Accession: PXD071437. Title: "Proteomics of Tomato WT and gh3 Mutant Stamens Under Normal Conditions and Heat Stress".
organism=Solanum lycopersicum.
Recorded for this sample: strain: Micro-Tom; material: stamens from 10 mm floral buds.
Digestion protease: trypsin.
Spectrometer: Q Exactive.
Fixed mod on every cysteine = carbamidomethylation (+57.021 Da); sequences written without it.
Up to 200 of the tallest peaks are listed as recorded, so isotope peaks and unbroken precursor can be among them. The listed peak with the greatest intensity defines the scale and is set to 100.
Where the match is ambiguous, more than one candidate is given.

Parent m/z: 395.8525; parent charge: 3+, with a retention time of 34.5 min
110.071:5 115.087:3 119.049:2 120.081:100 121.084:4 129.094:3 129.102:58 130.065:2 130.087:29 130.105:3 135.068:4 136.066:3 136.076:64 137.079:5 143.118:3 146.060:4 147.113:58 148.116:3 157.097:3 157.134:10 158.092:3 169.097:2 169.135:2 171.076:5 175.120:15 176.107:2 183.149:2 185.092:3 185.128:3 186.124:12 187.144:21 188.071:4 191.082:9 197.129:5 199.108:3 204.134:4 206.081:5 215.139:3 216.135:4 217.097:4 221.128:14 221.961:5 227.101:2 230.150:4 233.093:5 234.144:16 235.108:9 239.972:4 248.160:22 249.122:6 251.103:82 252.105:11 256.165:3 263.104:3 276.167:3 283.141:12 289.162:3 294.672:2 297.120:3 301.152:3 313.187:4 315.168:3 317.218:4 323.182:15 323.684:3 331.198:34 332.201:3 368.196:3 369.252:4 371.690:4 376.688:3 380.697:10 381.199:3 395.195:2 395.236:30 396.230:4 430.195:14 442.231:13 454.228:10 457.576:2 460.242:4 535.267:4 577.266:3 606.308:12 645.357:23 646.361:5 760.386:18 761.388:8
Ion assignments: y1 (147.113), y2 (234.144), y3 (331.198), y4 (460.242), y5^2+ (294.672), y6 (645.357), y6^2+ (323.182), y7 (760.386), y7^2+ (380.697), y8^2+ (454.228), y1-H2O (129.102), y1-NH3 (130.087), y2-H2O (216.135), y3-H2O (313.187), y3-H2O^2+ (157.097), y4-H2O (442.231), y7-H2O^2+ (371.690), a2 (251.103), int PS (185.092), int GK (186.124), int EP-CO (199.108), int EP (227.101), int FD-CO (235.108), int FD (263.104), int DGK (301.152), int GKE (315.168), int DGKE (430.195), Imm-F (120.081), Imm-Y (136.076), Imm-F 13C (121.084), y1-H2O 13C (130.105), Imm-Y 13C (137.079), y1 13C (148.116), a2 13C (252.105), y6^2+ 13C (323.684), y3 13C (332.201), y7^2+ 13C (381.199), y6 13C (646.361), y7 13C (761.388)
Candidates:
1. DYFDGKEPSK | 0.99
Error: +0.6 ppm
Backbone bonds with an ion: 8 of 9
Stretches of unproven order: D1-Y2